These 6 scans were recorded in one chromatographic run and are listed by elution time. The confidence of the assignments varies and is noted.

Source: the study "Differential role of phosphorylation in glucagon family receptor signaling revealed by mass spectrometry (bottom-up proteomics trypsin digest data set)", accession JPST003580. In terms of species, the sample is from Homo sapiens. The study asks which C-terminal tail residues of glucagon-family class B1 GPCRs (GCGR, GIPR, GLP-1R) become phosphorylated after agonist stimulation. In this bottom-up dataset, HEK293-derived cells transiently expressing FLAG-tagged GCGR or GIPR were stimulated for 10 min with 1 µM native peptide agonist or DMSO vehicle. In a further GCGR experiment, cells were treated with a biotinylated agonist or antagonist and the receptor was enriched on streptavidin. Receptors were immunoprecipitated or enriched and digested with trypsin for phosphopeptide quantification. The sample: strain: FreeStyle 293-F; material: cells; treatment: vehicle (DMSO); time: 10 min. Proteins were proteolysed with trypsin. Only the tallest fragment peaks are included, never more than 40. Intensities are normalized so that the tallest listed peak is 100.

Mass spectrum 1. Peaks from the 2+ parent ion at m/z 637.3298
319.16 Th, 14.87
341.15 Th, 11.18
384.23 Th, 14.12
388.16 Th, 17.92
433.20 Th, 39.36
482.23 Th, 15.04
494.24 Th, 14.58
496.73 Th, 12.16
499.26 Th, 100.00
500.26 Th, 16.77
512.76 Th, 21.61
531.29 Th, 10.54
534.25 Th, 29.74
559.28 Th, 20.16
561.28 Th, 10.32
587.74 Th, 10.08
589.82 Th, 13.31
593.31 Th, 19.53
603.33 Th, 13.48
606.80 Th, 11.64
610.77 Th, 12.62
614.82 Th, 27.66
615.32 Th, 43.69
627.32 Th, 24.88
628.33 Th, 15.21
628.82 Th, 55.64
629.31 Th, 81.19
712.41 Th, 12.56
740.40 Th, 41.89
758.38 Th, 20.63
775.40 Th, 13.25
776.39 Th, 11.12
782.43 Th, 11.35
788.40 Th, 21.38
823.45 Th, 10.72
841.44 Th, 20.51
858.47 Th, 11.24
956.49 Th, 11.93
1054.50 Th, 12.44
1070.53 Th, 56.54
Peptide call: RQVDQLTND(cam)K
Match confidence: about even, 50%
Close rivals: RQVDQLTNDK(cam) (less likely, 25%)
Positional isomers that this scan does not fully resolve.
Assigned peaks (first sequence): 499.26: b4; 629.31: y5-H2O; 628.82: p-NH3^2; 740.40: b6; 433.20: y3; 534.25: y4; 627.32: b5; 758.38: y6-NH3; 841.44: b7; 559.28: y9^2; 628.33: p-H2O^2; 482.23: b4-NH3; 319.16: y2; 384.23: b3; 775.40: y6; 712.41: a6; 823.45: b7-H2O

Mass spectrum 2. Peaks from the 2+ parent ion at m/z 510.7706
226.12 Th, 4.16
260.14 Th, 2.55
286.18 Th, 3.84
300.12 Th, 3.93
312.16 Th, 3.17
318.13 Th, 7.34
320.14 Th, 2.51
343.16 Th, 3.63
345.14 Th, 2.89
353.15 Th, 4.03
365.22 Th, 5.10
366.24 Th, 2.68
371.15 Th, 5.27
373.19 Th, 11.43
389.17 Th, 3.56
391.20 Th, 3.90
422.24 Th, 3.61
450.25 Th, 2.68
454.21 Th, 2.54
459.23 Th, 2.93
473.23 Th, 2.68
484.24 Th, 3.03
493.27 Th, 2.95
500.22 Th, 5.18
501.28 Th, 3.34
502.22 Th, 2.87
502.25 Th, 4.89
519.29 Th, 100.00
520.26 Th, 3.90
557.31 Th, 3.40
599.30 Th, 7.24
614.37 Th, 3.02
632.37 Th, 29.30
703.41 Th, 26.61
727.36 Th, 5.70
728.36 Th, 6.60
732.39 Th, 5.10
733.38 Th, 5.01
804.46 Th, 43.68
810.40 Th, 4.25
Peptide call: SETALPGAFK
Match confidence: almost certain, 99%
Close rivals: none
Molecular formula: C46H73N11O15
Assigned peaks: 519.29: y5; 804.46: y8; 632.37: y6; 703.41: y7; 373.19: int PGAF; 318.13: b3; 599.30: b6; 727.36: b8; 371.15: b4-H2O; 365.22: y3; 502.25: b5; 226.12: int PGA; 300.12: b3-H2O; 286.18: int TAL; 422.24: y4; 389.17: b4; 484.24: b5-H2O

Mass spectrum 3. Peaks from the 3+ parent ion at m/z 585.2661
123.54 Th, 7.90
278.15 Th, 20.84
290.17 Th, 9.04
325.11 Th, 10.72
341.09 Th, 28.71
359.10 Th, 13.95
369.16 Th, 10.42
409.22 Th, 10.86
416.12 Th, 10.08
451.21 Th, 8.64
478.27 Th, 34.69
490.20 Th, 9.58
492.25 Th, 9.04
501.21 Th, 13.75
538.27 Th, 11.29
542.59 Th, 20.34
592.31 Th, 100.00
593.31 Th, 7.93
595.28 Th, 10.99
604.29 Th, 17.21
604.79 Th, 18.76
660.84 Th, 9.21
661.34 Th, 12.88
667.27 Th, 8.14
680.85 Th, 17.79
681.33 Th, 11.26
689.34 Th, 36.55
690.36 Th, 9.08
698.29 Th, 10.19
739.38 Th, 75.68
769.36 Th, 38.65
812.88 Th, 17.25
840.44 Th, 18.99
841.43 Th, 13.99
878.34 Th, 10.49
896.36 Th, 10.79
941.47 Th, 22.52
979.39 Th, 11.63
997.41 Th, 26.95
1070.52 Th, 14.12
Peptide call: ESC(cam)GIHETTFNSIMK
Match confidence: almost certain, 99%
Close rivals: none
Molecular formula: C73H116N20O26S2
Assigned peaks: 592.31: y5; 739.38: y6; 769.36: y13^2; 689.34: y12^2; 478.27: y4; 997.41: b9-H2O; 941.47: y8; 278.15: y2; 840.44: y7; 604.79: y10^2 M+1; 812.88: y14^2; 604.29: y10^2; 1070.52: y9; 359.10: b3-H2O; 661.34: y11^2 M+1; 595.28: y10-H2O^2; 896.36: b8-H2O; 416.12: b4-H2O; 660.84: y11^2

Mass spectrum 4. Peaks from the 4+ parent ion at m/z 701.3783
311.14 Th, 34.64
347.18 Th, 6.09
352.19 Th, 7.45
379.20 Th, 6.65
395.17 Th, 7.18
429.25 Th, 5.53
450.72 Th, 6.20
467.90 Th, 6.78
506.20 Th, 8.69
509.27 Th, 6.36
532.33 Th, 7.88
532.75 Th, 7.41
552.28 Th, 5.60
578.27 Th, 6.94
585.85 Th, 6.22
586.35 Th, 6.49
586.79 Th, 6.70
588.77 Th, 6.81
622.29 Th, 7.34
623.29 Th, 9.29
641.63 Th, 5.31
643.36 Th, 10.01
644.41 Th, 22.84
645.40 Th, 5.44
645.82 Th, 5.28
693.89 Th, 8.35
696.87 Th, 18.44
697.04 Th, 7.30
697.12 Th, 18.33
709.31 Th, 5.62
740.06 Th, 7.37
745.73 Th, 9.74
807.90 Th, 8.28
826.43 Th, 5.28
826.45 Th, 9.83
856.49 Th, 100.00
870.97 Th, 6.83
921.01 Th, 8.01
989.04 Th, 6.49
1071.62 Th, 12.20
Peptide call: QAQIQEQHVQIDVDVSKPDLTAALR
Match confidence: highly likely, 90%
Close rivals: none
Molecular formula: C120H200N36O41
Assigned peaks: 856.49: y8; 311.14: b3-NH3; 644.41: y6; 696.87: p-H2O^4; 697.12: p-NH3^4; 1071.62: y10; 643.36: y12^2; 807.90: b14-H2O^2; 870.97: y16^2; 586.79: b10-H2O^2; 586.35: y11^2 M+1; 989.04: y18^2; 585.85: y11^2; 552.28: b5-NH3; 429.25: y12^3

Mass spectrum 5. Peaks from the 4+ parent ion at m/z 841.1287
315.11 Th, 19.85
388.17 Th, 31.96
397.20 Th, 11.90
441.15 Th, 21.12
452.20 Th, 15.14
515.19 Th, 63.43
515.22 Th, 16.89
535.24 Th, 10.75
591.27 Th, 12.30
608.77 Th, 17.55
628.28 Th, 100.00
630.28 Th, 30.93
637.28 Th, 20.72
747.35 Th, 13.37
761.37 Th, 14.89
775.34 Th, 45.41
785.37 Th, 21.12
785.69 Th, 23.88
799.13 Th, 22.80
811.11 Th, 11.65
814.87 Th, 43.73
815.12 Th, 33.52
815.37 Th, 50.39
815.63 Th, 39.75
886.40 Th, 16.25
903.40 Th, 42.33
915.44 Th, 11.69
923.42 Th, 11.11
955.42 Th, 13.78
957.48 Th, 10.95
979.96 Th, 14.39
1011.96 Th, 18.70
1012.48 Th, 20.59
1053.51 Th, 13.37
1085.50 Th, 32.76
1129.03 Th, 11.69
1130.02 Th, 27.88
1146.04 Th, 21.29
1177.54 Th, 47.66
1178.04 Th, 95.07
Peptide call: (cam)-C(cam)PEALFQPC(cam)FLGMESC(cam)GIHETTFNSIMK
Match confidence: less likely, 35%
Close rivals: none
Assigned peaks: 628.28: b5; 515.19: b4; 775.34: b6; 903.40: b7; 315.11: b2; 747.35: a6; 1053.51: y9-NH3

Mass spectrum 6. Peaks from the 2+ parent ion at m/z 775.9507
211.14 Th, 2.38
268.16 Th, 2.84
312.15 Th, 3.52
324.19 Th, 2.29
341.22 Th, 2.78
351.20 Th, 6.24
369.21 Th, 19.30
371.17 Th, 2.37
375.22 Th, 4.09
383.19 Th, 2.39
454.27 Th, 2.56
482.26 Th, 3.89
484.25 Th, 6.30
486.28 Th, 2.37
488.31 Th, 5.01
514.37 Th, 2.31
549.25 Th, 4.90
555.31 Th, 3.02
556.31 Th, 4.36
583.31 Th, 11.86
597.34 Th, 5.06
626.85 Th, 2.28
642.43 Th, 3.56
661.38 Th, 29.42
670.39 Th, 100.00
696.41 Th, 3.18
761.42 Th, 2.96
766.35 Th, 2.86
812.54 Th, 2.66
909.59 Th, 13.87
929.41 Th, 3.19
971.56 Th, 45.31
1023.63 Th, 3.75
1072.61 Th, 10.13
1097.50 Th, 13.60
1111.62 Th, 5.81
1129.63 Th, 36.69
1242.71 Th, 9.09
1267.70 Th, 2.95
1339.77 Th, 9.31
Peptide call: GLIDENPGLQLIIR
Match confidence: highly likely, 90%
Close rivals: none
Molecular formula: C69H119N19O21
Assigned peaks: 909.59: y8; 1023.63: y9; 642.43: y5; 1267.70: y11; 812.54: y7; 514.37: y4